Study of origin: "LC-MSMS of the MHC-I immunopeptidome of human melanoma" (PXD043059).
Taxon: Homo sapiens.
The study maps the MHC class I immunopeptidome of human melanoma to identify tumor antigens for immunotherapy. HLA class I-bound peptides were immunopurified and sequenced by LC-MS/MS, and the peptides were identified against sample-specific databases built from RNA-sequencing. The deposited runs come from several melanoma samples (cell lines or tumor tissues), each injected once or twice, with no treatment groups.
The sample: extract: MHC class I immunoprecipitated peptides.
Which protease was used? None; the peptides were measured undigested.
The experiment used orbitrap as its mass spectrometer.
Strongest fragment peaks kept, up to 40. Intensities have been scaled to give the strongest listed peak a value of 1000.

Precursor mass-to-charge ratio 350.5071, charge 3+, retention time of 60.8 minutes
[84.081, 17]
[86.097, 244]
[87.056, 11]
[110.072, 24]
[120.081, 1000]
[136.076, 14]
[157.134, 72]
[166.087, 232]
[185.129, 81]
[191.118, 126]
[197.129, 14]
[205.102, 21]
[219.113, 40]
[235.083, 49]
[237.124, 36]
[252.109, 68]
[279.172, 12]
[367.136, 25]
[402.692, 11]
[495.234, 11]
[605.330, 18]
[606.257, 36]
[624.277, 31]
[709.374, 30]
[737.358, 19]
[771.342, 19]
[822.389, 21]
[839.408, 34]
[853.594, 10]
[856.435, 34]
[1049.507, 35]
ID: NHDKEIFF - 0.99
PTMs: none
Molecular formula: C49H68N12O14
Matched intensity: 75%
Bonds covered: 6 of 7
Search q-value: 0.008
Source protein: Cold shock domain-containing protein E1 (CSDE1, O75534)
Location: 537-544
Protein's organism: Homo sapiens
Measured neutral mass: 1048.499 Da
Order taken from the database: N1-H2
Peak identities:
* 84.081 = immonium K-NH3
* 86.097 = immonium L/I
* 87.056 = a_1
* 110.072 = immonium H
* 120.081 = immonium F
* 166.087 = y_1
* 235.083 = b_2-NH3
* 252.109 = b_2
* 367.136 = b_3
* 495.234 = b_4
* 606.257 = b_5-H2O
* 624.277 = b_5
* 737.358 = b_6
* 1049.507 = parent